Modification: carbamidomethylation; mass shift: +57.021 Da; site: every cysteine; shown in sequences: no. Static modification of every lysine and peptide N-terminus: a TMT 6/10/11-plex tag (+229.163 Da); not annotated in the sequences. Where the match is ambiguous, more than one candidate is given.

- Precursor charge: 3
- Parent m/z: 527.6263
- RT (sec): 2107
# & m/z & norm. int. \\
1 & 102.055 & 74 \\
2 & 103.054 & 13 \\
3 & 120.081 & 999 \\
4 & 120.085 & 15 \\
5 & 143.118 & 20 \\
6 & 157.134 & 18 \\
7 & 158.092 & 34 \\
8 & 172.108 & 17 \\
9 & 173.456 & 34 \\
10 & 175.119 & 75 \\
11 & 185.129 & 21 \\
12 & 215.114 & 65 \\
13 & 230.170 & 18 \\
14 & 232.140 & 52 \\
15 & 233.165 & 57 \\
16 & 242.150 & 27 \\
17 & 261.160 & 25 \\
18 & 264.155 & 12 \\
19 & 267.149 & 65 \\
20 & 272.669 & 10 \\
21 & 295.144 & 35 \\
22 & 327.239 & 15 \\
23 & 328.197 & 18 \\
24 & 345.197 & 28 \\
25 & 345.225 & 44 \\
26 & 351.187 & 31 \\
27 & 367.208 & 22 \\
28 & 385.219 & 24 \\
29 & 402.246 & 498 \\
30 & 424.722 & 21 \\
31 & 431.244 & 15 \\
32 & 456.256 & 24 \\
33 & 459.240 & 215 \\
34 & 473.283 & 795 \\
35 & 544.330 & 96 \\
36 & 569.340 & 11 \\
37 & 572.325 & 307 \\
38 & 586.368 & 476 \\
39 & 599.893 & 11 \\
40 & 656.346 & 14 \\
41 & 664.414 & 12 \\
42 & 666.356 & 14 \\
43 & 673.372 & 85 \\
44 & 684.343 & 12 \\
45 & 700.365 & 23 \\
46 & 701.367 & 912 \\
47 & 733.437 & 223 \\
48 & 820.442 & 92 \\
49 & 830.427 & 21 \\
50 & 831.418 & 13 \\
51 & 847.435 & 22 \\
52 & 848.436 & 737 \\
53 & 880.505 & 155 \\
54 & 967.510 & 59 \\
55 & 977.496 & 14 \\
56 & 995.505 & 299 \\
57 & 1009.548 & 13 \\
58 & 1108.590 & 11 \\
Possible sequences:
1. DNLEFFLAGIGR | 99%
PTMs: only the fixed ones
Formula: C70[13C]4H114N17[15N]O20
Calculated monoisotopic mass: 1579.8561 Da
Matched intensity: 95%
Bond coverage: 11 of 11
Order not fixed by the main ion series: none
Identified fragments: imm F = 120.08, b4 = 701.37, y5 = 473.28, b5 = 848.44, y4 = 402.25, y6 = 586.37, b3 = 572.33, b6 = 995.51, y7 = 733.44, b2 = 459.24, y8 = 880.51, a3 = 544.33, a5 = 820.44, a4 = 673.37, y1 = 175.12, imm E = 102.06, y2-NH3 = 215.11, internal-FF-CO = 267.15, a6 = 967.51, internal-FL-CO = 233.17, y2 = 232.14, y3 = 345.23, internal-FF = 295.14, y1-NH3 = 158.09, b1 = 345.20, internal-LAG = 242.15, internal-FL = 261.16, y5-NH3 = 456.26, y4-NH3 = 385.22, b5-H2O = 830.43, internal-LA = 185.13, whole tag = 230.17, internal-LA-CO = 157.13, y3-NH3 = 328.20, a2 = 431.24, b6-H2O = 977.50, y9 = 1009.55, b4-NH3 = 684.34, b7 = 1108.59, y6-NH3 = 569.34

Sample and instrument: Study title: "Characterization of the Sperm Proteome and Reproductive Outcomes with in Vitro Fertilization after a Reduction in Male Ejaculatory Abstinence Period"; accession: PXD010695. The biological material was derived from Homo sapiens. Protease used: trypsin. Note that the data were acquired on Orbitrap Fusion with HCD fragmentation.